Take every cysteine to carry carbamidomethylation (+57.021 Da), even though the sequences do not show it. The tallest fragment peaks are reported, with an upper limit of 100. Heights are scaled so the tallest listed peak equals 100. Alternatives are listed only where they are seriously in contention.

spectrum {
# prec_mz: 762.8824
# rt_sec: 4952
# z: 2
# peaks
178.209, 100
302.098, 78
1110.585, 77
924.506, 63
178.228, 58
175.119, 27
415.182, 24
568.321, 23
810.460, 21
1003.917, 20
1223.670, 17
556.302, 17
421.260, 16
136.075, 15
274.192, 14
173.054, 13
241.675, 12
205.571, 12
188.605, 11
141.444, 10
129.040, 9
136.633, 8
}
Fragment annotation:
175.119 y1
421.260 y3
568.321 y4
810.460 y5
924.506 y6
1110.585 y7
1223.670 y8
173.054 b2
302.098 b3
415.182 b4
Likeliest peptide: DGELWNK[GG]FFVR
Assignment confidence: 99%
Mods: a diglycine remnant of ubiquitin on K7; Elemental formula: C71H101N19O19; Monoisotopic mass: 1523.7521 Da; Precursor mass error: -1.2 ppm; Cleavages seen: 8 of 10; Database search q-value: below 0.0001; Protein match: Mitotic checkpoint serine/threonine-protein kinase BUB1 beta (BUB1B, O60566); Location: 989-999

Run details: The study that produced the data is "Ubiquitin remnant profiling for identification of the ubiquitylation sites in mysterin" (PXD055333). The sample was sourced from Homo sapiens. Experimental condition: strain: HEK293T; material: cells; genotype: mysterin RING finger mutant (H4014N) overexpression; extract: K-ε-GG ubiquitin remnant peptide enrichment. The proteins were cleaved with trypsin. Setup: Orbitrap Fusion Lumos, HCD.